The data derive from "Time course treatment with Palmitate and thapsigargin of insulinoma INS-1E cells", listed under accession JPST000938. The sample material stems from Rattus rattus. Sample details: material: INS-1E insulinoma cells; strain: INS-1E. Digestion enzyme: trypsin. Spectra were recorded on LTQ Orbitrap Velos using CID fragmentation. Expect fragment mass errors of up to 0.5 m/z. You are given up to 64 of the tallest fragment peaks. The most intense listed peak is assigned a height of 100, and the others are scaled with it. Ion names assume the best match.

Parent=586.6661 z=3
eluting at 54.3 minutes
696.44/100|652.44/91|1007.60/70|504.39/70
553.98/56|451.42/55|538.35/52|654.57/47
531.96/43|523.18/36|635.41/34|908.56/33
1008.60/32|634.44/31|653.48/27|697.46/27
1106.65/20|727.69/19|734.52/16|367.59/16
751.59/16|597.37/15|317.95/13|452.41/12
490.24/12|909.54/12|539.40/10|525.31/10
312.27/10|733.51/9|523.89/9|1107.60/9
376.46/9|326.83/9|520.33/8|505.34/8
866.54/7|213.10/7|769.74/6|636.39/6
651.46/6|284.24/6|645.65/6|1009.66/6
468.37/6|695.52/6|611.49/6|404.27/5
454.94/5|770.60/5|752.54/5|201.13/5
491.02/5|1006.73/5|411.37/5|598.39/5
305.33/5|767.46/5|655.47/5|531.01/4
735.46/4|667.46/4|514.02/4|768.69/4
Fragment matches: 451.42 -> y1; 538.35 -> y2; 652.44 -> y3; 326.83 -> y3++; 751.59 -> y4; 376.46 -> y4++; 531.96 -> y7++; 468.37 -> b1; 597.37 -> b2; 696.44 -> b3; 908.56 -> b5; 454.94 -> b5++; 1007.60 -> b6; 504.39 -> b6++; 1106.65 -> b7; 553.98 -> b7++; 654.57 -> b9++; 520.33 -> y2-H2O; 634.44 -> y3-H2O; 635.41 -> y3-NH3; 733.51 -> y4-H2O; 734.52 -> y4-NH3; 452.41 -> y1 isotope; 539.40 -> y2 isotope; 598.39 -> b2 isotope; 636.39 -> y3-NH3 isotope; 653.48 -> y3 isotope; 697.46 -> b3 isotope; 735.46 -> y4-NH3 isotope; 752.54 -> y4 isotope; 909.54 -> b5 isotope; 1008.60 -> b6 isotope; 1107.60 -> b7 isotope
Peptide call: (itraq8)-YEVPDVVNSK(itraq8) [0.99]
PTMs: an iTRAQ 8-plex tag on the N-terminus and an iTRAQ 8-plex tag on K10
Matched intensity: 79%
Bond coverage: 8 of 9
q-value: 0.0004
Order not shown by the fragments: P4-D5